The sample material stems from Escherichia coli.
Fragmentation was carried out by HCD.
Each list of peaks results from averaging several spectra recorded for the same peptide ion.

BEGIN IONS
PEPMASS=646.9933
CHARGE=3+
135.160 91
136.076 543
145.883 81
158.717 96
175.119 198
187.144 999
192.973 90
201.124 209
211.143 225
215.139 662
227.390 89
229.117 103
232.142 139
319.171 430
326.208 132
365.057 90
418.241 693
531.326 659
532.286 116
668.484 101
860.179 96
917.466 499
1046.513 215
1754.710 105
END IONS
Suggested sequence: TLVTN[Deamidated]SYIEGDVDIVSGR
P(correct): 90%
Not ruled out: none
PTMs: deamidation on N5
Calculated mass: 1937.9582 Da
Protein's organism: Escherichia coli
Order taken from the database: T1-L2, V3-I8, G10-D13
Fragment ions:
ion	m/z
imm. Y	136.076
y1	175.119
a2	187.144
int VT	201.124
b2	215.139
int DI	229.117
y2	232.142
y3	319.171
y4	418.241
y5	531.326
y9	917.466
y10	1046.513